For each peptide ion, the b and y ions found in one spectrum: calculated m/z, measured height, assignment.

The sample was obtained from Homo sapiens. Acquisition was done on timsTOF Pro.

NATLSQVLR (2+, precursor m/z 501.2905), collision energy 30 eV
* 287.1350|26 = b3
* 288.2030|24 = y2
* 387.2714|16 = y3
* 515.3300|30 = y4
* 602.3621|34 = y5
* 715.4461|34 = y6
* 816.4938|100 = y7

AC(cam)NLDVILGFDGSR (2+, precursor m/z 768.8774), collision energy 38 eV
* 232.0750|52 = b2
* 262.1510|41 = y2
* 319.1725|45 = y3
* 346.1180|49 = b3
* 434.1994|63 = y4
* 459.2020|50 = b4
* 574.2290|34 = b5
* 581.2678|50 = y5
* 638.2892|41 = y6
* 673.2974|67 = b6
* 751.3734|100 = y7
* 786.3815|40 = b7
* 864.4574|75 = y8
* 899.4655|35 = b8
* 963.5258|48 = y9
* 1078.5527|54 = y10
* 1103.5554|29 = b10
* 1191.6368|6 = y11
* 1218.5824|48 = b11
* 1305.6797|15 = y12

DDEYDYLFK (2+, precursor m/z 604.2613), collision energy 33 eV
* 231.0612|88 = b2
* 294.1812|100 = y2
* 570.3286|47 = y4
* 638.1940|58 = b5
* 685.3555|69 = y5
* 848.4189|83 = y6
* 977.4615|36 = y7
* 1092.4884|54 = y8

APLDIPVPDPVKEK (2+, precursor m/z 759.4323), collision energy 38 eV
* 282.1812|31 = b3
* 397.2082|100 = b4
* 404.2504|22 = y3
* 503.3188|11 = y4
* 510.2922|73 = b5
* 600.3715|36 = y5
* 607.3450|20 = b6
* 706.4134|13 = b7
* 715.3985|18 = y6
* 812.4512|25 = y7
* 911.5197|2 = y8
* 918.4931|28 = b9
* 1008.5724|64 = y9
* 1121.6565|17 = y10
* 1236.6835|16 = y11
* 1242.7092|2 = b12
* 1349.7675|5 = y12
* 1371.7518|10 = b13

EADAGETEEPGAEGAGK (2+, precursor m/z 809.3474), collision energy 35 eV
* 316.1139|71 = b3
* 332.1928|69 = y4
* 387.1510|95 = b4
* 532.2726|10 = y6
* 573.2151|78 = b6
* 674.2628|69 = b7
* 686.3468|100 = y8
* 803.3054|48 = b8
* 815.3894|52 = y9
* 932.3480|74 = b9
* 944.4319|65 = y10
* 1045.4796|48 = y11
* 1231.5437|41 = y13

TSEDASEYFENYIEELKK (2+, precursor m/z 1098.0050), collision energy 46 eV
* 433.1565|100 = b4
* 517.3344|45 = y4
* 591.2256|41 = b6
* 646.3770|27 = y5
* 720.2682|53 = b7
* 759.4611|52 = y6
* 883.3316|51 = b8
* 1036.5674|59 = y8
* 1165.6100|15 = y9
* 1312.6783|43 = y10
* 1475.7417|38 = y11
* 1604.7843|29 = y12

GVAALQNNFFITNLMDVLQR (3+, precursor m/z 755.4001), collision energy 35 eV
* 299.1714|54 = b4
* 303.1775|57 = y2
* 515.3300|62 = y4
* 540.3140|100 = b6
* 545.2897|80 = y9²⁺
* 630.3569|53 = y5
* 761.3975|86 = y6
* 768.3999|30 = b8
* 874.4815|24 = y7
* 915.4683|76 = b9
* 983.5144|57 = y16²⁺
* 988.5244|45 = y8
* 1062.5367|56 = b10
* 1089.5721|50 = y9
* 1349.7246|17 = y11

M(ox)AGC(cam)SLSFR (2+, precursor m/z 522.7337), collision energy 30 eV
* 409.2194|62 = y3
* 522.3035|47 = y4
* 609.3355|38 = y5
* 769.3661|100 = y6
* 826.3876|54 = y7
* 897.4247|20 = y8

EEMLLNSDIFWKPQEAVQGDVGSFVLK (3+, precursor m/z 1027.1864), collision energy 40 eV
* 259.0925|86 = b2
* 390.1329|100 = b3
* 503.2170|82 = b4
* 610.3377|68 = y12²⁺
* 616.3011|91 = b5
* 650.3872|82 = y6
* 730.3440|55 = b6
* 749.4556|74 = y7
* 817.3760|46 = b7
* 851.4622|57 = y16²⁺
* 866.4242|96 = b14²⁺
* 921.5040|39 = y9
* 932.4030|40 = b8
* 944.5018|46 = y17²⁺
* 966.4641|54 = b16²⁺
* 1015.9982|57 = b17²⁺
* 1018.0360|72 = y18²⁺
* 1045.4871|62 = b9
* 1049.5626|66 = y10
* 1080.0275|54 = b18²⁺
* 1132.0916|62 = y20²⁺
* 1175.6075|62 = y21²⁺
* 1192.5554|61 = b10
* 1215.5859|37 = b21²⁺
* 1232.6290|57 = y22²⁺
* 1289.1710|57 = y23²⁺
* 1378.6348|36 = b11

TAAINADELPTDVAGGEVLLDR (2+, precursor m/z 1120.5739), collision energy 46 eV
* 244.1292|45 = b3
* 290.1459|48 = y2
* 357.2133|59 = b4
* 403.2299|30 = y3
* 471.2562|26 = b5
* 516.3140|34 = y4
* 542.2933|42 = b6
* 615.3824|39 = y5
* 657.3203|82 = b7
* 744.4250|30 = y6
* 786.3629|71 = b8
* 801.4465|39 = y7
* 858.4680|37 = y8
* 899.4469|100 = b9
* 929.5051|77 = y9
* 1028.5735|40 = y10
* 1143.6005|22 = y11
* 1244.6481|48 = y12
* 1311.6427|9 = b13
* 1341.7009|65 = y13
* 1382.6798|18 = b14
* 1454.7849|64 = y14
* 1583.8275|16 = y15
* 1698.8545|28 = y16

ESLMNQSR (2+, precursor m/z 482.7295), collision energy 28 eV
* 262.1510|89 = y2
* 330.1660|84 = b3
* 390.2096|71 = y3
* 504.2525|42 = y4
* 635.2930|98 = y5
* 748.3770|100 = y6
* 790.3400|78 = b7
* 835.4091|57 = y7